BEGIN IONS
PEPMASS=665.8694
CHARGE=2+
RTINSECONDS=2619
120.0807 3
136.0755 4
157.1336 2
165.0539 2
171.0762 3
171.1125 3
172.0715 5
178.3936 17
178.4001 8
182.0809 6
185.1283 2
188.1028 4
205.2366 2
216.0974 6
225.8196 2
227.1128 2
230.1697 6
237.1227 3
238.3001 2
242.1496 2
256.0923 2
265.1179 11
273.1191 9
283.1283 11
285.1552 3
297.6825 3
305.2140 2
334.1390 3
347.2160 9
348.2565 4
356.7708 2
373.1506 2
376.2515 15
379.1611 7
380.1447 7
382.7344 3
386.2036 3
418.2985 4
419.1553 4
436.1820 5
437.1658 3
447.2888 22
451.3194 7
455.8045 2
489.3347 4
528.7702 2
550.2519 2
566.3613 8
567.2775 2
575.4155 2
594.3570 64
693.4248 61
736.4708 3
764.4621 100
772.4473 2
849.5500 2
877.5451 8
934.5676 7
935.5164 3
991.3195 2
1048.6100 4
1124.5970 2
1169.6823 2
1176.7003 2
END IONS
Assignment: [TMTpro]-AAFVAIGNTY [confident]
Modifications: a TMTpro tag on the N-terminus
Elemental formula: C56[13C]7H96N12[15N]2O17
Theoretical neutral mass: 1329.7253 Da
Mass error: -0.8 ppm
Share of listed intensity explained: 78%
Cleavages seen: 9 of 9
Protein match: Small ribosomal subunit protein uS5 (RPS2, P25443)
Protein positions: 213-222
Protein's organism: Saccharomyces cerevisiae
Measured neutral mass: 1329.724 Da
Cleavage: one end was not made by the enzyme
Residues the ladder does not order: none
Peaks accounted for:
120.0807 → imm. F
136.0755 → imm. Y
157.1336 → int. AI-28
171.1125 → int. VA
172.0715 → int. GN
182.0809 → y1
185.1283 → int. AI
188.1028 → int. NT-28
216.0974 → int. NT
242.1496 → int. AIG
265.1179 → y2-18
273.1191 → int. GNT
283.1283 → y2
285.1552 → int. IGN
305.2140 → cleaved tag
348.2565 → a1
376.2515 → b1
379.1611 → y3-18
380.1447 → y3-17
386.2036 → int. IGNT
436.1820 → y4-18
437.1658 → y4-17
447.2888 → b2
550.2519 → y5-17
566.3613 → a3
567.2775 → y5
594.3570 → b3
693.4248 → b4
736.4708 → a5
764.4621 → b5
849.5500 → a6
877.5451 → b6
934.5676 → b7
1048.6100 → b8

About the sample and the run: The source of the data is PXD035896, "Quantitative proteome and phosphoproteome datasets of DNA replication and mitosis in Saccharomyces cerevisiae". Organism: Saccharomyces cerevisiae. Conditions of this sample: strain: W303; material: cells; genotype: wild type; medium: YEPD (yeast extract, peptone, glucose); method: TMT isobaric labelling. Protease for the digest: trypsin. Fragment ions were generated by HCD.